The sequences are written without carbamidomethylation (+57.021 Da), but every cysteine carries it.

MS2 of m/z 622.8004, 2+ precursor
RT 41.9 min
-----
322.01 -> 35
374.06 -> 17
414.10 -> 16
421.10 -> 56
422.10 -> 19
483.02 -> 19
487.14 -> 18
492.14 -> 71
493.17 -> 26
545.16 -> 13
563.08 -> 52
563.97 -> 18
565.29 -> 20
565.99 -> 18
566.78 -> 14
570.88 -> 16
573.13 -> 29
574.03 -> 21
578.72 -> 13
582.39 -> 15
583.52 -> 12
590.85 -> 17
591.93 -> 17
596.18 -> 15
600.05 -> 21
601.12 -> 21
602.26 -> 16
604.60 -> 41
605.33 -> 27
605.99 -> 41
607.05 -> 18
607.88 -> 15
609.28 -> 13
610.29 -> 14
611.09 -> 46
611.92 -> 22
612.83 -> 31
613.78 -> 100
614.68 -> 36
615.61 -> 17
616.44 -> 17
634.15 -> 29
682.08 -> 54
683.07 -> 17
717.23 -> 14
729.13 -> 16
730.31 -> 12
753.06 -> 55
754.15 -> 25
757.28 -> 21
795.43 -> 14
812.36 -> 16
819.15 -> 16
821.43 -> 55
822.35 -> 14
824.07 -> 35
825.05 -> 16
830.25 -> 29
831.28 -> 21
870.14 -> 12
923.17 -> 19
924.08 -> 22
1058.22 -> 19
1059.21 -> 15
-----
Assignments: y2 (322.01), y3 (421.10), y3+i (422.10), b4 (483.02), y4 (492.14), y4+i (493.17), y5 (563.08), y5+i (563.97), b5 (611.09), b5+i (611.92), parent-18^2 (613.78), y6 (634.15), b6 (682.08), b6+i (683.07), b7 (753.06), b7+i (754.15), b8 (824.07), b8+i (825.05)
Likeliest peptide: [-17.0265]-QLEEQAAAVM[+15.9949]R - 0.90
Elemental formula: C51H85N15O19S
Theoretical neutral mass: 1243.5867 Da
Error: -0.4 ppm
Matched intensity: 43%
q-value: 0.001
Residues whose order the peaks leave open: Q1-E4, M10-R11

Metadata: Protease: trypsin. The technique used to fragment the peptides was CID. Fragment m/z values are accurate only to about 0.5.